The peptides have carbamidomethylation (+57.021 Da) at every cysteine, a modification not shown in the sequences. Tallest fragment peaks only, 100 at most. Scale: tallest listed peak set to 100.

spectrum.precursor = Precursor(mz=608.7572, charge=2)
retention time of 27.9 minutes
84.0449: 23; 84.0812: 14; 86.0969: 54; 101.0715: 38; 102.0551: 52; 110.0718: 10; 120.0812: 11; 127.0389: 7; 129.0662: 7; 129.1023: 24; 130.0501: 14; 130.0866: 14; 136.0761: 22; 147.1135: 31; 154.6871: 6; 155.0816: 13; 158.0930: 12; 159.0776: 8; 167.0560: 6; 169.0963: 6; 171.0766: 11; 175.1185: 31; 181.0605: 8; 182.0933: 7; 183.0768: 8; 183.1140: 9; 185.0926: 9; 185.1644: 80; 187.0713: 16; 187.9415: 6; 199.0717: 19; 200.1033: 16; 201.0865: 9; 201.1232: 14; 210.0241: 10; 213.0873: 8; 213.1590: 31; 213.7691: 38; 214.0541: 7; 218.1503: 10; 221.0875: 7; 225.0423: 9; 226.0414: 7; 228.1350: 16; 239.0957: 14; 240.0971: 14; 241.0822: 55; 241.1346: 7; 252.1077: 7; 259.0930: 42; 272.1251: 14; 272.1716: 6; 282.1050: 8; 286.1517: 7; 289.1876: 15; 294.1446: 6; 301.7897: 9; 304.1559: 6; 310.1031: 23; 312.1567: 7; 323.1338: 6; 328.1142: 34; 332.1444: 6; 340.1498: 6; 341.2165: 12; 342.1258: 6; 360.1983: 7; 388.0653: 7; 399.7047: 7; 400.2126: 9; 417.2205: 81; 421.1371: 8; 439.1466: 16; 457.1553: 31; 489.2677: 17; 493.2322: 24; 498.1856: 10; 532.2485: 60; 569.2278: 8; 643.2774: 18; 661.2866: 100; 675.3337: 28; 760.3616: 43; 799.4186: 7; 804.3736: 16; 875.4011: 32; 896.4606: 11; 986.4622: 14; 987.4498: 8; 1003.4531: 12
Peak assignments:
y1: 175.12
y4: 360.20
y5: 417.22
y6: 532.25
y7: 661.29
y8: 760.36
b2: 199.07
b3: 328.11
b4: 457.16
y1-NH3: 158.09
y3-NH3: 286.15
y7-H2O: 643.28
b2-H2O: 181.06
b3-H2O: 310.10
b4-H2O: 439.15
a1: 84.04
a2: 171.08
imm Q: 101.07
imm E: 102.06
Suggested sequence: [Gln->pyro-Glu]-QSEEVEDGGGAR
Estimated confidence: 0.99
Alternatives: none in contention
Modifications: cyclisation to pyroglutamate on the N-terminus; Formula: C47H73N15O23; Calculated monoisotopic mass: 1215.5004 Da; Error: -0.4 ppm; Intensity explained: 37%; Cleavages seen: 8 of 11; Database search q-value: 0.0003; From protein: Long-chain-fatty-acid--CoA ligase 6 (Acsl6, Q91WC3); Residues: 60-71; Organism: Mus musculus; Observed mass: 1215.500 Da
Likely also present: IVQAEGEAEAAK (2+), giving y1 147.11, b2 213.16, y2 218.15, y3 289.19, b3 341.22, y5 489.27, y7 675.33, y8 804.37

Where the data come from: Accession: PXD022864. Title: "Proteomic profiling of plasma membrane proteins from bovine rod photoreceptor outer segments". The study's record names Bos taurus and Mus musculus. Experimental condition: material: retina serial section; section number: 4. The digest was prepared with trypsin. Measured on Q Exactive HF (HCD).